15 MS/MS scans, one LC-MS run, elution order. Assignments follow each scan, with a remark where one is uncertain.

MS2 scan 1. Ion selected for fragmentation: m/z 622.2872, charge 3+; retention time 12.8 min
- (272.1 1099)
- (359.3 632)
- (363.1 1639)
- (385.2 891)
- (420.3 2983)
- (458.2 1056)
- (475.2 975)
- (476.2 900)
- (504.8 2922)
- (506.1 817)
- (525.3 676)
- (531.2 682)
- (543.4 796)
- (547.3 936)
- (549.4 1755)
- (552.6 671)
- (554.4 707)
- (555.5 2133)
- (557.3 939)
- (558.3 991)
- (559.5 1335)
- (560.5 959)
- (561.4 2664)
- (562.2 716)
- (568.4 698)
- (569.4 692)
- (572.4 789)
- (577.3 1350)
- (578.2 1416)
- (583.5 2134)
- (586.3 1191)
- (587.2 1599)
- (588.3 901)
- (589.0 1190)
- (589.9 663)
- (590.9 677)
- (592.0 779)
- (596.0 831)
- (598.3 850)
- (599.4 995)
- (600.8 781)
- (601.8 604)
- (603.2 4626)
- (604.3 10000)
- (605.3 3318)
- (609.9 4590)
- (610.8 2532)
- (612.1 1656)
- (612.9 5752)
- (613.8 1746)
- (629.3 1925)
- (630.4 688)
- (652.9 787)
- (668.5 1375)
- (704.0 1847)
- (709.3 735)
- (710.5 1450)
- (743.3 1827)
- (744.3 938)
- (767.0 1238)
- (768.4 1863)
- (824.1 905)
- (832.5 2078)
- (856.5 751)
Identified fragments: 458.2 -> b4, 504.8 -> b9^2, 561.4 -> b10^2, 572.4 -> b5, 578.2 -> y10^2, 629.3 -> y5, 630.4 -> y5+i, 704.0 -> y12^2, 709.3 -> b6, 743.3 -> y6, 744.3 -> y6+i, 856.5 -> y7
Likeliest peptide: ADRDNHGNQLNPNNER with an M+1 precursor, 0.75

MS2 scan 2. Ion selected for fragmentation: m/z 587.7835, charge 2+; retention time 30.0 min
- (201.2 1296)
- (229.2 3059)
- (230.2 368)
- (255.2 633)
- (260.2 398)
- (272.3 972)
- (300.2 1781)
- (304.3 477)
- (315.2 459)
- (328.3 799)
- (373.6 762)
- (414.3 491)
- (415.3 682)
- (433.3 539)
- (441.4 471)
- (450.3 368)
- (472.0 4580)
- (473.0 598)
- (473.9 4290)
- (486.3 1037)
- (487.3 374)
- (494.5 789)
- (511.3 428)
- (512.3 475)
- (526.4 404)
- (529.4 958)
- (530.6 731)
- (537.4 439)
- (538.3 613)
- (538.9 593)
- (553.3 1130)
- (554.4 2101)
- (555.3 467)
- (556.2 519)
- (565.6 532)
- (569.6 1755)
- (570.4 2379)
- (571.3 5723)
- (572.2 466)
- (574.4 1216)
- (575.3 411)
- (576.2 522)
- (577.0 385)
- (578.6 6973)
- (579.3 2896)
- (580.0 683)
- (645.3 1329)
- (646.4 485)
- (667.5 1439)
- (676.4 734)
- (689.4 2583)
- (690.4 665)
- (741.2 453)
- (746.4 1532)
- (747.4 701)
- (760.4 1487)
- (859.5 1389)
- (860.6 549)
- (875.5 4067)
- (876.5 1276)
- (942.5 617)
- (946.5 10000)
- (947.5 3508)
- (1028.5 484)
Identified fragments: 201.2 -> a2 or y2-17, 229.2 -> b2, 272.3 -> a3, 300.2 -> b3, 415.3 -> b4, 441.4 -> y4-18, 473.9 -> y9^2, 486.3 -> b5, 487.3 -> b5+i, 529.4 -> y10-18^2, 538.3 -> y10^2, 574.4 -> y5, 575.3 -> y5+i, 578.6 -> p-18^2, 689.4 -> y6, 690.4 -> y6+i, 760.4 -> y7, 875.5 -> y8, 876.5 -> y8+i, 946.5 -> y9, 947.5 -> y9+i, 1028.5 -> b10
Likeliest peptide: VEAN(deam)ADDQIAK, 0.99

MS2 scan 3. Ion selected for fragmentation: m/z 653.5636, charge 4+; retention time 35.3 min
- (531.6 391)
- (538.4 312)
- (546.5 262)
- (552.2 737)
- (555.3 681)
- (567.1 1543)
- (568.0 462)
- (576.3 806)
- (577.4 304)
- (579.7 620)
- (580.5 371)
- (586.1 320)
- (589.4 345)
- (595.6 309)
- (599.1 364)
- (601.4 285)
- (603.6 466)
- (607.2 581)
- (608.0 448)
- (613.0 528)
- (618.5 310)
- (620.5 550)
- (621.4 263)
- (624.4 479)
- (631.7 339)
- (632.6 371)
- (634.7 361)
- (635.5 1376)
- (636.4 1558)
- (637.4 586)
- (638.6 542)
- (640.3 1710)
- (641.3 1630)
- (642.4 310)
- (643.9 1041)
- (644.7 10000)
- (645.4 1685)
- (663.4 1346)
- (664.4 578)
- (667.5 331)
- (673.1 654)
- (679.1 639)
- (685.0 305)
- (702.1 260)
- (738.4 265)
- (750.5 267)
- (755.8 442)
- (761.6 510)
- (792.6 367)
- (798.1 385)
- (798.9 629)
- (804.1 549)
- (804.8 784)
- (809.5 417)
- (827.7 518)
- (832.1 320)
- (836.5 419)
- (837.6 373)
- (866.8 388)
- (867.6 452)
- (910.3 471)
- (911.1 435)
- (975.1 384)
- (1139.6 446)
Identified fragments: 576.3 -> y5, 577.4 -> y5+i, 636.4 -> b12-18^2, 663.4 -> y6, 664.4 -> y6+i
Likeliest peptide: VTQTEGKDSEDVKVTDSQSSDNIK with an M+1 precursor, 0.75; VTQTEGKDSEDVKVTDSQ(deam)SSDNIK, 0.05; VTQTEGKDSEDVKVTDSQSSDN(deam)IK, 0.05

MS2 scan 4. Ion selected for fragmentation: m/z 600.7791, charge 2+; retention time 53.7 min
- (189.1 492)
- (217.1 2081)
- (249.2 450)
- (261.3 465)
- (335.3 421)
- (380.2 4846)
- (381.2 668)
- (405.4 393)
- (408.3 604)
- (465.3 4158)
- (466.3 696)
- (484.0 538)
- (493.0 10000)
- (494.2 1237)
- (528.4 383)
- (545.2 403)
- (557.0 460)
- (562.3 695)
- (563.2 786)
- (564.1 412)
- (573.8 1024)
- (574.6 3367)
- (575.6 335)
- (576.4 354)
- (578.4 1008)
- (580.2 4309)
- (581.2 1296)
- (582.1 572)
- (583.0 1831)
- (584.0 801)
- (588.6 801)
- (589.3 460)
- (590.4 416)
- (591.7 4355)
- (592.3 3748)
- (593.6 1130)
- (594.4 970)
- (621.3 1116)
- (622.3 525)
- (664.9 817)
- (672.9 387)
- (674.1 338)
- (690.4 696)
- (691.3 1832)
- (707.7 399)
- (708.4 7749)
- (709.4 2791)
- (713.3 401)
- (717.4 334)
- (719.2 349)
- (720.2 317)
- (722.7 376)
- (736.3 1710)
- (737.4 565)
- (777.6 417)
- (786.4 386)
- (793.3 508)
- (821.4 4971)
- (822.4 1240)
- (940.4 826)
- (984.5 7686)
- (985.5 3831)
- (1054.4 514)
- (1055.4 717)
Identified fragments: 189.1 -> a2, 217.1 -> b2, 261.3 -> y2, 380.2 -> b3, 381.2 -> b3+i, 408.3 -> y3, 465.3 -> y4, 466.3 -> y4+i, 493.0 -> y8^2, 563.2 -> y5-17, 580.2 -> y5, 581.2 -> y5+i, 591.7 -> p-18^2, 621.3 -> b5, 622.3 -> b5+i, 691.3 -> y6-17, 708.4 -> y6, 709.4 -> y6+i, 719.2 -> b6-17, 736.3 -> b6, 737.4 -> b6+i, 793.3 -> b7, 821.4 -> y7, 822.4 -> y7+i, 940.4 -> b8, 984.5 -> y8, 985.5 -> y8+i, 1054.4 -> b9
Likeliest peptide: SEYIQN(deam)GFNK, 0.99

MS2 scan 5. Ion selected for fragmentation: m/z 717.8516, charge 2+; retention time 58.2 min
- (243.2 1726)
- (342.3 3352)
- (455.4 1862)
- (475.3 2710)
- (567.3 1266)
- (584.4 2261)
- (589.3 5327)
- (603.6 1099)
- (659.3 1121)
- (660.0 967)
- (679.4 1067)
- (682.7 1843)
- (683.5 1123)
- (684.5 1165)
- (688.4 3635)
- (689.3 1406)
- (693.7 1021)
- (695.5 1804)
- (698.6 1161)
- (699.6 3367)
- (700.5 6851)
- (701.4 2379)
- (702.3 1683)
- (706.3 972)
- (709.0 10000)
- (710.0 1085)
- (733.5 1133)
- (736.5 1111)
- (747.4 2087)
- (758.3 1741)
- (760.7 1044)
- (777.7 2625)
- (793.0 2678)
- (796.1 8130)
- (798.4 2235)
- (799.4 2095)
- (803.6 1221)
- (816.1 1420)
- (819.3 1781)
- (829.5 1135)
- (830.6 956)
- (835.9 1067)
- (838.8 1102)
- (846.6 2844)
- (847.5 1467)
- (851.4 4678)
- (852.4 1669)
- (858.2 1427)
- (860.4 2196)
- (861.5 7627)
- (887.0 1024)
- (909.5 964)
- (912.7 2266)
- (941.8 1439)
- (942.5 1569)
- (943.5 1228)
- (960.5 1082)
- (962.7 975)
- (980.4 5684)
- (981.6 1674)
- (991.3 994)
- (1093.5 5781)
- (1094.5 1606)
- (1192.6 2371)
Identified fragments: 243.2 -> b2, 342.3 -> b3, 455.4 -> b4, 475.3 -> y4, 567.3 -> b5-17, 584.4 -> b5, 589.3 -> y5, 688.4 -> y6, 689.3 -> y6+i, 709.0 -> p-18^2, 747.4 -> b6, 829.5 -> b7-17, 846.6 -> b7, 847.5 -> b7+i, 851.4 -> y7, 852.4 -> y7+i, 942.5 -> b8-18, 960.5 -> b8, 980.4 -> y8, 981.6 -> y8+i, 1093.5 -> y9, 1094.5 -> y9+i, 1192.6 -> y10
Likeliest peptide: (cam)-GQVIEYVNGQDR, 0.60

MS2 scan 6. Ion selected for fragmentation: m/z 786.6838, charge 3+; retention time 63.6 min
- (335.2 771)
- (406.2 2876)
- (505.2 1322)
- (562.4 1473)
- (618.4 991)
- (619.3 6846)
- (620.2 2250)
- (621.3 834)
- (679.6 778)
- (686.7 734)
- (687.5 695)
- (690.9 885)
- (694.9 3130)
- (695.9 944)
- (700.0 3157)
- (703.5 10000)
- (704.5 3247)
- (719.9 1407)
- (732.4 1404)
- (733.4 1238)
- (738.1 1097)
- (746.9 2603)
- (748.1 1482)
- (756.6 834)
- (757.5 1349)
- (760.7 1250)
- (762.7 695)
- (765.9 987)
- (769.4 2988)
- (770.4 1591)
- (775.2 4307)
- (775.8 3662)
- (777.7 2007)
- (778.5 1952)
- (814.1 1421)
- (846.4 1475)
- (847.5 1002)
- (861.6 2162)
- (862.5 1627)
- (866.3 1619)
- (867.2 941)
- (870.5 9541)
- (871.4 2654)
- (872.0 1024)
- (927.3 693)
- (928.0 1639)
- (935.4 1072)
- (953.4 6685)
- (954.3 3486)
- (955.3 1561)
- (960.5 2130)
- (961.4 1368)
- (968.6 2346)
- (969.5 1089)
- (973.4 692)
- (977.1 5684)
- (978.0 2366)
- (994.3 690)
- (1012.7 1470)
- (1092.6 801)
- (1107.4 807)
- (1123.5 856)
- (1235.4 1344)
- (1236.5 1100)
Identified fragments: -
Likeliest peptide: not identified

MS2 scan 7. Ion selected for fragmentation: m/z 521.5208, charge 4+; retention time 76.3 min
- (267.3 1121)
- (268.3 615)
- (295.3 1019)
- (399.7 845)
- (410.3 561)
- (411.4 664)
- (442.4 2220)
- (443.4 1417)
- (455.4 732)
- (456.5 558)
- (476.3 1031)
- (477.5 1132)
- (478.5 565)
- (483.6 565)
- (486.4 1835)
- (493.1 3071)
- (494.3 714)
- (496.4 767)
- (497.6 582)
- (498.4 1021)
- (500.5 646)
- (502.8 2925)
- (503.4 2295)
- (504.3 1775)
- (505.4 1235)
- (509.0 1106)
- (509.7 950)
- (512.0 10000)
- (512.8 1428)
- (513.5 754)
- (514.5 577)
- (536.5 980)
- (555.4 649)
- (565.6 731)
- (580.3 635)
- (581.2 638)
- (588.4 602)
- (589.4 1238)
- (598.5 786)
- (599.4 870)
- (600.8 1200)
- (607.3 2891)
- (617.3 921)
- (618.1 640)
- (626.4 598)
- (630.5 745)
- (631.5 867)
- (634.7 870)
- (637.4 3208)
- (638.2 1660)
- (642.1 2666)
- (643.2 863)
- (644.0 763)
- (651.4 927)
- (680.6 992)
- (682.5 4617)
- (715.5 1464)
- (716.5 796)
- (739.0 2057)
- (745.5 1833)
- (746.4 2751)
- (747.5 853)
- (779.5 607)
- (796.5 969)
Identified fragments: -
Likeliest peptide: unknown

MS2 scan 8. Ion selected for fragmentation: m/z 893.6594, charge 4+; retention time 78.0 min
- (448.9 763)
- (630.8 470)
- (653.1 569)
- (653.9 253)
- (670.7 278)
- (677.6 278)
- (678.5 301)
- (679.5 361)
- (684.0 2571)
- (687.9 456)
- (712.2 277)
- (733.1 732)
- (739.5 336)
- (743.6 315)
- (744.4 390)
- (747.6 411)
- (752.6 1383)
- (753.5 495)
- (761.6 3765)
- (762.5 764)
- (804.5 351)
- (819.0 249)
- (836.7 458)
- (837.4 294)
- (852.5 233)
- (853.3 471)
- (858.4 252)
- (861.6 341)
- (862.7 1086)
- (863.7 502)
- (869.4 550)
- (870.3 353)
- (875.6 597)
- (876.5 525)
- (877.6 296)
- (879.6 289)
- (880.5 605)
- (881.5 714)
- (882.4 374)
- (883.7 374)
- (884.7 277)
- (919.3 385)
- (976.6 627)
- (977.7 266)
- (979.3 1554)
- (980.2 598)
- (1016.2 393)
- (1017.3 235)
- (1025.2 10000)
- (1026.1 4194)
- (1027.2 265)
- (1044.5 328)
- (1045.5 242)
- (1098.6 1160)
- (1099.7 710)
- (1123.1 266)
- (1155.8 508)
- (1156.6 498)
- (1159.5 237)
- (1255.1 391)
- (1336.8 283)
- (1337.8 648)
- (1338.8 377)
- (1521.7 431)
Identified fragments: 684.0 -> y19^3, 761.6 -> b13^2, 862.7 -> y16^2, 881.5 -> b8, 882.4 -> b8+i, 976.6 -> y18^2, 1025.2 -> y19^2, 1044.5 -> b9, 1045.5 -> b9+i, 1098.6 -> y20^2, 1155.8 -> y21^2, 1159.5 -> b10, 1521.7 -> b13
Likeliest peptide: TTAEHNQVYDTNFPDISNGEEHSSPPIQGQTR with an M+2 precursor, 0.70; TTAEHNQVYDTNFPDISN(deam)GEEHSSPPIQGQTR with an M+1 precursor, 0.25
Deamidation and a 13C precursor both add about 1 Da.

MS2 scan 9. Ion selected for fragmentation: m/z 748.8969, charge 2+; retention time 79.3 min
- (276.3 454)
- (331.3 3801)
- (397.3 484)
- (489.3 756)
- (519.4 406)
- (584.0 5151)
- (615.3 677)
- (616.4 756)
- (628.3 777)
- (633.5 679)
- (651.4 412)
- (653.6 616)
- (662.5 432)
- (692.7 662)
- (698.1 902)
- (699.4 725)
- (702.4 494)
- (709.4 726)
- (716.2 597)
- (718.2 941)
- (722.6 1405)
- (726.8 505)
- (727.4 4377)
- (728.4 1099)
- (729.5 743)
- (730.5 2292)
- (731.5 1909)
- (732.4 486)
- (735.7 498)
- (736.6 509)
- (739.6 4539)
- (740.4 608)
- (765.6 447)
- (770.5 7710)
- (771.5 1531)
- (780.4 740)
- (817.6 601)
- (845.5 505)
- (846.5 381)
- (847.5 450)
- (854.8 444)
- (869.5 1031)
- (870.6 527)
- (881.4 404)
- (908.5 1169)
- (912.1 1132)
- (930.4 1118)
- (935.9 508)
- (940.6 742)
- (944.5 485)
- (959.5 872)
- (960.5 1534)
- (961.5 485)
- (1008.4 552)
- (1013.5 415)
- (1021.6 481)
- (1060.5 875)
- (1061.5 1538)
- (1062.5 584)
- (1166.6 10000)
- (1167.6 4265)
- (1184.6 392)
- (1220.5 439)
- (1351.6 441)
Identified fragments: 331.3 -> b3, 489.3 -> y4, 584.0 -> y11^2, 628.3 -> b6, 633.5 -> y12^2, 699.4 -> a7, 709.4 -> b7-18, 727.4 -> b7, 728.4 -> b7+i, 739.6 -> p-18^2, 770.5 -> y7, 771.5 -> y7+i, 869.5 -> y8, 870.6 -> y8+i, 940.6 -> y9, 1008.4 -> b10, 1166.6 -> y11, 1167.6 -> y11+i
Likeliest peptide: C(pam)GVPEAVPALTVNR, 0.40

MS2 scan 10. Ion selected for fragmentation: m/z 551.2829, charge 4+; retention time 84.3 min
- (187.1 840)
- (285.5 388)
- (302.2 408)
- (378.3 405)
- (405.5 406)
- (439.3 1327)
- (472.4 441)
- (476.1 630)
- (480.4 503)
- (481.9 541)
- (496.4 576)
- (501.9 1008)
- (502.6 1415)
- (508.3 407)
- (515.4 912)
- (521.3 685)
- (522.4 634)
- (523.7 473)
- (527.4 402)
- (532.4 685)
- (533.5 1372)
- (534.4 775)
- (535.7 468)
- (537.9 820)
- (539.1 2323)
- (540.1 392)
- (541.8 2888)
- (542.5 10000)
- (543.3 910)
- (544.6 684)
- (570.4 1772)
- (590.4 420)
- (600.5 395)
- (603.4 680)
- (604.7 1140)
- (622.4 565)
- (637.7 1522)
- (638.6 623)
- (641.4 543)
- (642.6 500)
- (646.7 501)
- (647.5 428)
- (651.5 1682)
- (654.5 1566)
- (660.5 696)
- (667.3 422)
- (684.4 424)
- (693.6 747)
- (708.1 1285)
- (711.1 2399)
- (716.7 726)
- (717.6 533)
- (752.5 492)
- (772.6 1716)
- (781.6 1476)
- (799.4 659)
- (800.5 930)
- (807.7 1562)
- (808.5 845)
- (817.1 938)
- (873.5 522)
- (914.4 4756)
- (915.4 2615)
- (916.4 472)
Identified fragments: -
Likeliest peptide: unidentified

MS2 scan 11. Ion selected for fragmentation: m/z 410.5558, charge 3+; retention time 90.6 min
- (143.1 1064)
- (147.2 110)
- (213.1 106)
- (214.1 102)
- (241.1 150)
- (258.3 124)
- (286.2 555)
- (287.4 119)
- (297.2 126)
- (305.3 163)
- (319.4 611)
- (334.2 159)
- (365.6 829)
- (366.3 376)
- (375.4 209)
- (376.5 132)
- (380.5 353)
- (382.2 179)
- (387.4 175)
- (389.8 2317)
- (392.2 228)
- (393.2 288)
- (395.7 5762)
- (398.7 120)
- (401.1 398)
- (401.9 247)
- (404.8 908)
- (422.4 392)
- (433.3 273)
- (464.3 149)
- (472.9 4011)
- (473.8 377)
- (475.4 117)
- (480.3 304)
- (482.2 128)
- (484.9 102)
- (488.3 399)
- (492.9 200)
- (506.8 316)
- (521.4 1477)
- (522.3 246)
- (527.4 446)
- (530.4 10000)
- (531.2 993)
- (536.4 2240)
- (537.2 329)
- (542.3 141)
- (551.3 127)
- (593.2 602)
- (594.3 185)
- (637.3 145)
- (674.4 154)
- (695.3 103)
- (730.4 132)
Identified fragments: 143.1 -> a1, 286.2 -> b2, 319.4 -> b5^2, 365.6 -> y6^2 or y3, 404.8 -> p-18^3, 422.4 -> y7^2, 433.3 -> b7^2, 472.9 -> y8^2, 480.3 -> y4, 506.8 -> b8^2, 521.4 -> y9-18^2, 530.4 -> y9^2, 593.2 -> y5, 594.3 -> y5+i
Likeliest peptide: (cam)-IDTLHLDFAK, 0.85

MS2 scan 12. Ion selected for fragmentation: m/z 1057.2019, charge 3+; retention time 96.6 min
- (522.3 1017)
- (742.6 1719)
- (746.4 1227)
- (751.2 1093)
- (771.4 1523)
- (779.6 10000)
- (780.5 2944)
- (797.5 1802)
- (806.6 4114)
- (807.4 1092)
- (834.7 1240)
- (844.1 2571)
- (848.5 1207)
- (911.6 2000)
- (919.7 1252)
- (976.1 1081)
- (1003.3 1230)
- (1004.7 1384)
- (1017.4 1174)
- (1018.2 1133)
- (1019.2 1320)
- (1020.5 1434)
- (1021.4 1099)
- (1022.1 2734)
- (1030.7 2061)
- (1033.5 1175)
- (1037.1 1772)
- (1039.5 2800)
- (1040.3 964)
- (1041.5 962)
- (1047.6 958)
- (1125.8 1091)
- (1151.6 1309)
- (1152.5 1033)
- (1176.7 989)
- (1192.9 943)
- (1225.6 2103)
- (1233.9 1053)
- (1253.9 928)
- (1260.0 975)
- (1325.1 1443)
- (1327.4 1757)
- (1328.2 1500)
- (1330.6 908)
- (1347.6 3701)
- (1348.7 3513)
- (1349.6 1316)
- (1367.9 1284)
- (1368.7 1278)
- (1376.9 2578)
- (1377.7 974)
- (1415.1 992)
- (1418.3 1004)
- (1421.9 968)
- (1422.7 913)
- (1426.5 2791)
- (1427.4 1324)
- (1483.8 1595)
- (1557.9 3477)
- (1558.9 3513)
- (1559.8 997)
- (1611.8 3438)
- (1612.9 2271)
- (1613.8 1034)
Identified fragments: 522.3 -> b5, 742.6 -> b14^2, 779.6 -> y15^2, 797.5 -> b15-18^2, 806.6 -> b15^2, 848.5 -> y8, 911.6 -> b17^2, 919.7 -> y9, 1004.7 -> b10, 1030.7 -> y10-17, 1047.6 -> y10, 1125.8 -> b21^2, 1151.6 -> b11, 1152.5 -> b11+i, 1176.7 -> y11, 1225.6 -> y23^2, 1253.9 -> b24^2, 1327.4 -> b25^2, 1347.6 -> y13, 1348.7 -> y13+i, 1367.9 -> b26-18^2, 1376.9 -> b26^2, 1426.5 -> b27^2, 1483.8 -> b14, 1557.9 -> y15, 1558.9 -> y15+i, 1611.8 -> b15, 1612.9 -> b15+i
Likeliest peptide: LASHIPTGQVM(ox)NFAQPIGNEQANAFVVGNK with an M+1 precursor, 0.80; LASHIPTGQVM(ox)NFAQPIGN(deam)EQANAFVVGNK, 0.15
Deamidation and a 13C precursor both add about 1 Da.

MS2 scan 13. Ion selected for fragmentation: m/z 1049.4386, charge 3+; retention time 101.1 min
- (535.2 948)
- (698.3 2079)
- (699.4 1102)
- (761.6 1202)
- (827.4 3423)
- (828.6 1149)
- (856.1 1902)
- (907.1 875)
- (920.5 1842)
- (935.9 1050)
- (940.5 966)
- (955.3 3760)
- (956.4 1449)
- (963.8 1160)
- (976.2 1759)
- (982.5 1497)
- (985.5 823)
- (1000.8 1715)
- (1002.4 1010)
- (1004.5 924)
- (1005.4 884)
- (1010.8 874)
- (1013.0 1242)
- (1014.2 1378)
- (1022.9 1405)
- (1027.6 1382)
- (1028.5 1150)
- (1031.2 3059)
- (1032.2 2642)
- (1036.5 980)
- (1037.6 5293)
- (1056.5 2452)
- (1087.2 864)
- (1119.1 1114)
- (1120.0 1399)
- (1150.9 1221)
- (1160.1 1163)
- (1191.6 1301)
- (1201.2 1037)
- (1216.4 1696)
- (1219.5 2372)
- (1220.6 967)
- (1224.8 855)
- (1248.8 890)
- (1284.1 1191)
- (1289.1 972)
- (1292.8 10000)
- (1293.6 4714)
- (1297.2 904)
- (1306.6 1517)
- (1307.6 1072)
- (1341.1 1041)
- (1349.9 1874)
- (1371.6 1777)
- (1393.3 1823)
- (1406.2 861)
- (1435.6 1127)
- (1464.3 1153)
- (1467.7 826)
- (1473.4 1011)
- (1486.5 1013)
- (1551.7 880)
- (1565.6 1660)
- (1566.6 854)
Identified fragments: 535.2 -> y4, 698.3 -> y5, 699.4 -> y5+i, 827.4 -> y6, 828.6 -> y6+i, 856.1 -> b14^2, 920.5 -> b15^2, 955.3 -> y7, 956.4 -> y7+i, 1036.5 -> b17-18^2, 1037.6 -> y16^2, 1056.5 -> y8, 1087.2 -> b18-18^2, 1119.1 -> y17^2, 1160.1 -> b19^2, 1219.5 -> y9, 1220.6 -> y9+i, 1224.8 -> b20^2, 1292.8 -> y20^2, 1297.2 -> b21-18^2, 1306.6 -> y10, 1307.6 -> y10+i, 1349.9 -> y21^2, 1393.3 -> y22^2, 1406.2 -> b23^2, 1435.6 -> y11, 1473.4 -> y23^2
Likeliest peptide: LSC(cam)SNPSYYHC(cam)LLDESYTQEYEAC(cam)R with an M+1 precursor, 0.99

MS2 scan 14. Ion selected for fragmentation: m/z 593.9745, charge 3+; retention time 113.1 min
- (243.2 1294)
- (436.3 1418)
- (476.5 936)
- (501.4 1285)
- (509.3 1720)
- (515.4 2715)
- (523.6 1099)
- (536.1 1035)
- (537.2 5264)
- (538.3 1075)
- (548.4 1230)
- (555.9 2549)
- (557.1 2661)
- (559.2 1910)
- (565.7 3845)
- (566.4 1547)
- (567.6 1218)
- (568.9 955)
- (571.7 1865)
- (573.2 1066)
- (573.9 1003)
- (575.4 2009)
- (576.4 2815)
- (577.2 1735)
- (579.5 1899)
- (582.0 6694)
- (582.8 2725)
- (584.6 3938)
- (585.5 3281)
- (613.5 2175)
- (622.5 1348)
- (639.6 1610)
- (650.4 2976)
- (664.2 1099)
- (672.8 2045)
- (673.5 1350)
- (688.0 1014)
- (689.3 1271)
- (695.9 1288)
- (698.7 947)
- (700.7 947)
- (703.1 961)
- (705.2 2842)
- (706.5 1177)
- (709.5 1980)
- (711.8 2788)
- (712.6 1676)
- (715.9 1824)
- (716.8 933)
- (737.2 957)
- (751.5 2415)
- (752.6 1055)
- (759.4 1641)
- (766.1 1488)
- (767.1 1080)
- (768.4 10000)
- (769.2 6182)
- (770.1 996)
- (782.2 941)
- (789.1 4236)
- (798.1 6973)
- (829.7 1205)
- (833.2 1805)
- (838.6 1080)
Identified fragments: 243.2 -> b3, 436.3 -> y3, 515.4 -> b9^2, 537.2 -> y4, 538.3 -> y4+i, 565.7 -> b10^2, 622.5 -> b11^2, 639.6 -> y10^2, 650.4 -> y5, 672.8 -> b12^2, 705.2 -> y11^2, 751.5 -> y6, 752.6 -> y6+i, 798.1 -> y13^2
Likeliest peptide: NAGEMID(cam)KLTLTFNR, 0.45; NAGEMIDK(cam)LTLTFNR, 0.20; NAGEM(cam)IDKLTLTFNR, 0.10
Too few site-determining ions to place the modification firmly.

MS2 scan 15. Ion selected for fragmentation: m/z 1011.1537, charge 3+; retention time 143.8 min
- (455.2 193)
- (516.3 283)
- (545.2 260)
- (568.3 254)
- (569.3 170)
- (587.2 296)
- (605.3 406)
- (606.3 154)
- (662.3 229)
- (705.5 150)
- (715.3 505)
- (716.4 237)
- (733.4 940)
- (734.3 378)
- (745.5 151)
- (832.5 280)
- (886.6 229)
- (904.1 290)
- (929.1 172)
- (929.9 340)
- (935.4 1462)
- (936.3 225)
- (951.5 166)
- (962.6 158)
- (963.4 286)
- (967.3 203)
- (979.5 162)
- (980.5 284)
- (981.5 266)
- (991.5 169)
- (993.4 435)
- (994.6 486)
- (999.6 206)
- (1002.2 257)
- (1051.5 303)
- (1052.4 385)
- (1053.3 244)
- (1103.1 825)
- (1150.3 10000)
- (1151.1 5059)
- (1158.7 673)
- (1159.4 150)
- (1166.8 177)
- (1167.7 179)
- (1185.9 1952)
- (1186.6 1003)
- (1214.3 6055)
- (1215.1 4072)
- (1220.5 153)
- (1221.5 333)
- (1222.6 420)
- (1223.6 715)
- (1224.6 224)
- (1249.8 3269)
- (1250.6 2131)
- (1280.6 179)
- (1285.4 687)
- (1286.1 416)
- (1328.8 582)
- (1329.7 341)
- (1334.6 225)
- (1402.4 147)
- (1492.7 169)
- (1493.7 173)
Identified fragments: 516.3 -> b5-18, 587.2 -> b6-18, 605.3 -> b6, 606.3 -> b6+i, 662.3 -> b7, 715.3 -> b8-18, 716.4 -> b8-18+i, 733.4 -> b8, 734.3 -> b8+i, 935.4 -> y26^3, 993.4 -> b19^2, 994.6 -> y17^2, 1150.3 -> y20^2, 1185.9 -> y21^2, 1214.3 -> y22^2, 1249.8 -> y23^2, 1285.4 -> y24^2, 1328.8 -> y25^2
Likeliest peptide: DIFSAAGAPVDWEDVDVTPVK(cam)GPDGNFR, 0.15; DIFSAAGAPVDWED(cam)VDVTPVKGPDGNFR, 0.10; DIFSAAGAPVDWEDVD(cam)VTPVKGPDGNFR, 0.05; DIFSAAGAPVDWE(cam)DVDVTPVKGPDGNFR, 0.05
Too few site-determining ions to place the modification firmly.

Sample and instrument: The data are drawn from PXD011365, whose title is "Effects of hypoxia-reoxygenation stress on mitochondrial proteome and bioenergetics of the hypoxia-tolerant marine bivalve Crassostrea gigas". Sample species: Magallana gigas. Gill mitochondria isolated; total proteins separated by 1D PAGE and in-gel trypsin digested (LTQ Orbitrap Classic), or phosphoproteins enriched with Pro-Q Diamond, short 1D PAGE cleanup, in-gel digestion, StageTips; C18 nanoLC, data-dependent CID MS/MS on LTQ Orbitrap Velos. Recorded for this sample: material: gill mitochondria; extract: phosphoprotein-enriched mitochondrial proteins. Enzyme used for proteolysis: trypsin. The technique used to fragment the peptides was CID. Low-resolution MS/MS; allow 0.5 m/z on fragment masses.